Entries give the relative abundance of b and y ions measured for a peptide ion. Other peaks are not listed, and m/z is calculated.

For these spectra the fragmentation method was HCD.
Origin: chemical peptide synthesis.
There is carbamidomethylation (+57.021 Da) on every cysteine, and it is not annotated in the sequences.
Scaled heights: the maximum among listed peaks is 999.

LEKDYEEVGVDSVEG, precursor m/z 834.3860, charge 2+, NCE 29
205.082  548 (y2+)
243.134  161 (b2+)
304.150  242 (y3+)
371.229  81 (b3+)
391.182  81 (y4+)
486.256  258 (b4+)
532.251  129 (b9++)
581.785  177 (b10++)
639.298  210 (b11++)
649.319  258 (b5+)
662.299  161 (y7+)
682.814  322 (b12++)
761.368  145 (y8+)
778.362  419 (b6+)
796.870  113 (b14++)
890.410  97 (y9+)
907.404  532 (b7+)
1006.473  999 (b8+)
1063.494  500 (b9+)
1162.563  500 (b10+)
1277.590  258 (b11+)
1364.622  387 (b12+)
1425.638  64 (y13+)
1463.690  161 (b13+)

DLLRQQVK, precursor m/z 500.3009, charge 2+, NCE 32
147.113  270 (y1+)
229.118  260 (b2+)
329.703  170 (y5++)
342.202  170 (b3+)
386.245  50 (y6++)
498.303  70 (b4+)
626.362  190 (b5+)
658.399  999 (y5+)
771.484  230 (y6+)

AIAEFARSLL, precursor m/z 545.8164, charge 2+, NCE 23
132.102  110 (y1+)
185.128  440 (b2+)
245.186  40 (y2+)
256.166  170 (b3+)
332.218  10 (y3+)
353.716  20 (y6++)
380.211  20 (b7++)
385.208  110 (b4+)
418.237  10 (y7++)
423.727  90 (b8++)
453.756  130 (y8++)
480.269  70 (b9++)
488.319  80 (y4+)
510.298  30 (y9++)
532.277  40 (b5+)
559.356  200 (y5+)
603.314  20 (b6+)
706.425  390 (y6+)
759.415  50 (b7+)
835.467  280 (y7+)
846.447  140 (b8+)
906.504  999 (y8+)
959.531  150 (b9+)

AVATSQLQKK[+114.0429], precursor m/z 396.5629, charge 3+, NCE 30
171.113  999 (b2+)
242.150  220 (b3+)
261.156  290 (y1+)
379.730  60 (y5++)
389.251  849 (y2+)
423.246  90 (y6++)
473.769  60 (y7++)
509.288  140 (y8++)
517.309  350 (y3+)
558.288  170 (b6+)
630.393  819 (y4+)
758.452  140 (y5+)
845.484  509 (y6+)

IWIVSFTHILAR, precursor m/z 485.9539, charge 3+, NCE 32
175.119  100 (y1+)
246.156  80 (y2+)
300.171  659 (b2+)
305.195  190 (y5++)
355.719  190 (y6++)
359.240  180 (y3+)
413.255  40 (b3+)
429.253  180 (y7++)
472.324  260 (y4+)
472.769  739 (y8++)
522.303  659 (y9++)
578.846  390 (y10++)
609.383  330 (y5+)
671.885  80 (y11++)
710.431  400 (y6+)
857.499  240 (y7+)
944.531  999 (y8+)
1043.600  390 (y9+)
1156.684  30 (y10+)